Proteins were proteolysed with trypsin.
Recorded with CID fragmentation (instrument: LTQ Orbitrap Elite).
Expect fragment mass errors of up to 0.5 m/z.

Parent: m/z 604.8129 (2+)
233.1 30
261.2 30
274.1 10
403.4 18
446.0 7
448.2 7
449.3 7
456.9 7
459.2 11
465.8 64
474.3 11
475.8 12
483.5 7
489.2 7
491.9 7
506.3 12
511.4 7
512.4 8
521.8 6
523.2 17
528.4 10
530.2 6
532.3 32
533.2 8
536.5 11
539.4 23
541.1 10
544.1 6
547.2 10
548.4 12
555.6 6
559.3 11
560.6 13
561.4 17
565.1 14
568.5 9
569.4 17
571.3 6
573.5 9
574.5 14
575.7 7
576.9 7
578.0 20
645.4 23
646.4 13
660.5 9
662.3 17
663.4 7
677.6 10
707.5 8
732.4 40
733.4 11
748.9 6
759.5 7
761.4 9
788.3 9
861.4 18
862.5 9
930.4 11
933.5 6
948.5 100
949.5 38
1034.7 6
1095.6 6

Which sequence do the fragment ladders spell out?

Neutral precursor mass: 1207.611 Da, from m/z 604.8129 at charge 2+.

The y series goes from the C-terminus, and its starting value is water plus a proton (19.018):
y2 274.1: +255.1 = perhaps R + V (order unknown)
y3 403.4: +129.3 = E
y4 532.3: +128.9 = E
y5 645.4: +113.1 = L/I
y6 732.4: +87.0 = S
y7 861.4: +129.0 = E
y8 948.5: +87.1 = S
y9 1095.6: +147.1 = F
Mass difference, last y ion to MH+: 113.0 = L/I

From a start of one proton (1.007), the b ions read from the N-terminal end:
b2 261.2: +260.2 = perhaps E + M, or F + L/I, or L/I + M(+15.99), or P + Y (order unknown)
b? 1034.7: +773.5 = an unresolved gap
Remainder from the last b ion to MH+ minus water: 155.9 = R

b 1034.7 plus y 274.1 differs from the neutral mass plus two protons by 99.2 = V

IFSESLEEVR, calculated mass 1207.608 Da, is the peptide that was matched. These steps cannot tell L from I.

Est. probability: 0.99
Labelled peaks: b2 = 261.2, y2 = 274.1, y3 = 403.4, b4-H2O = 459.2, y8-H2O++ = 465.8, y4 = 532.3, y4 isotope = 533.2, y9++ = 548.4, y5 = 645.4, y6 = 732.4, y6 isotope = 733.4, y7 = 861.4, y7 isotope = 862.5, y8-H2O = 930.4, y8 = 948.5, y8 isotope = 949.5, b9 = 1034.7, y9 = 1095.6